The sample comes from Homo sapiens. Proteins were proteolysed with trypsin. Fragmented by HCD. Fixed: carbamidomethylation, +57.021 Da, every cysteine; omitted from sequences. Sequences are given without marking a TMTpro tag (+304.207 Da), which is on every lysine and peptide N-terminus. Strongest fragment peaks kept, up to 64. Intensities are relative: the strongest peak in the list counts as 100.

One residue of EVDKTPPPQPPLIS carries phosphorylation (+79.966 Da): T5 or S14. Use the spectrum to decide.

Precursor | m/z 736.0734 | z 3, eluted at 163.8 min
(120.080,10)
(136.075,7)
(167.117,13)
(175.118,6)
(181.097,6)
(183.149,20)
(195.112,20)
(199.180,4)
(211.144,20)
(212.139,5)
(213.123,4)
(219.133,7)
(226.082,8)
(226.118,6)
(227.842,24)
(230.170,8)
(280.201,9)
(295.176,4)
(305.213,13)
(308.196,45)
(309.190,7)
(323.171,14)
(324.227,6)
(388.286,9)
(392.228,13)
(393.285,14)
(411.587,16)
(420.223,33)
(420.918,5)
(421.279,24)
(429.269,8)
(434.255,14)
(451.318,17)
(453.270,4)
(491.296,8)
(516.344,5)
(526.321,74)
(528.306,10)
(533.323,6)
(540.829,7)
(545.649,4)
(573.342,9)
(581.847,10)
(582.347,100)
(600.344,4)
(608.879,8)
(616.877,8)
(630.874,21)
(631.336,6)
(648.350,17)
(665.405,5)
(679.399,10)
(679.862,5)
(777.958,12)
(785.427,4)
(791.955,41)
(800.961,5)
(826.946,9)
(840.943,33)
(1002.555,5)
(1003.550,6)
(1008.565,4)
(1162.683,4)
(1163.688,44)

Modification site T5, peptide EVDKT[Phospho]PPPQPPLIS. There is a fit between y4 at 429.269, y5 at 526.321 and b9(2+) at 840.943 and T5, and none between y4 at 429.269, y5 at 526.321 and b9(2+) at 840.943 and S14.

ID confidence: 99%
Matched peaks: 167.117 (int. PP-CO), 183.149 (int. PL-CO), 195.112 (int. PP), 211.144 (int. PL), 219.133 (y2), 226.118 (int. PQ), 305.213 (tag ion), 308.196 (int. PPL), 323.171 (int. PPQ), 324.227 (int. PLI), 420.223 (int. PPPQ), 421.279 (int. PPLI), 429.269 (y4), 434.255 (b1), 526.321 (y5), 533.323 (b2), 540.829 (b4(2+)), 582.347 (b5-H3PO4(2+)), 630.874 (b6-H3PO4(2+)), 631.336 (b5(2+)), 648.350 (b3), 679.399 (b7-H3PO4(2+)), 679.862 (b6(2+)), 791.955 (b9-H3PO4(2+)), 840.943 (b9(2+)), 1163.688 (b5-H3PO4)